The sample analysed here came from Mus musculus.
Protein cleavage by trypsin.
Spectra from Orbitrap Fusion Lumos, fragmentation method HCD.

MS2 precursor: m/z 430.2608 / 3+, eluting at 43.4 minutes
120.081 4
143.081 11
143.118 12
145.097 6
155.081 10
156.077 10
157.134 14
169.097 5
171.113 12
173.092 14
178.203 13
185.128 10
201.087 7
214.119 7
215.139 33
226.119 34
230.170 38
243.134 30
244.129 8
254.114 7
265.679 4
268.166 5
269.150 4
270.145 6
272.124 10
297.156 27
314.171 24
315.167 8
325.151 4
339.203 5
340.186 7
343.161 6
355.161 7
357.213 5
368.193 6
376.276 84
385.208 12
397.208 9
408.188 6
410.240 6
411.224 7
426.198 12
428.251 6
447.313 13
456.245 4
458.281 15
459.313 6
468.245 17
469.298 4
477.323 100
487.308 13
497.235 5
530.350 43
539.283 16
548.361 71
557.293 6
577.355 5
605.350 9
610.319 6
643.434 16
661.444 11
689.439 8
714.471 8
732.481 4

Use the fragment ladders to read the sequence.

The precursor m/z of 430.2608 at charge 3+ translates to a neutral mass of 1287.761 Da.

y ladder from the C-terminus, baseline water + proton = 19.018:
y1 376.276: +357.258 = K(+229.16)
y2 477.323: +101.047 = T
y3 548.361: +71.038 = A
y4 661.444: +113.083 = L/I
y5 732.481: +71.037 = A
Going from the last y ion to the whole peptide (MH+): 556.29 = a gap, not read here

b ladder as read from the N-terminus, with a proton (1.007) as the base:
b2 243.134: +242.127 = a gap that could be E + L/I
b3 314.171: +71.037 = A
b4 385.208: +71.037 = A
b5 456.245: +71.037 = A
b6 557.293: +101.048 = T

Partial sequence: {242.127}AAATALATK[TMT6plex]. L stands for leucine or isoleucine, which have the same mass.

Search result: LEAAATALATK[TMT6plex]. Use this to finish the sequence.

242.127: LE, 242.127 by calculation
Total: 1287.760 Da calculated, 1287.761 Da from the precursor.

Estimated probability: 0.99
Peak identities: 143.081 -> internal AA, 145.097 -> internal AT-CO, 155.081 -> internal AT-H2O, 157.134 -> internal AL-CO, 173.092 -> internal AT, 185.128 -> internal AL, 201.087 -> internal EA, 214.119 -> internal AAA, 215.139 -> a2, 226.119 -> internal AAT-H2O, 230.170 -> tag ion, 243.134 -> b2, 244.129 -> internal AAT, 254.114 -> internal EAA-H2O, 265.679 -> y3-H2O(2+), 272.124 -> internal EAA, 314.171 -> b3, 315.167 -> internal AAAT, 343.161 -> internal EAAA, 357.213 -> a4, 376.276 -> y1, 385.208 -> b4, 428.251 -> a5, 456.245 -> b5, 459.313 -> y2-H2O, 477.323 -> y2, 530.350 -> y3-H2O, 539.283 -> b6-H2O, 548.361 -> y3, 557.293 -> b6, 610.319 -> b7-H2O, 643.434 -> y4-H2O, 661.444 -> y4, 714.471 -> y5-H2O, 732.481 -> y5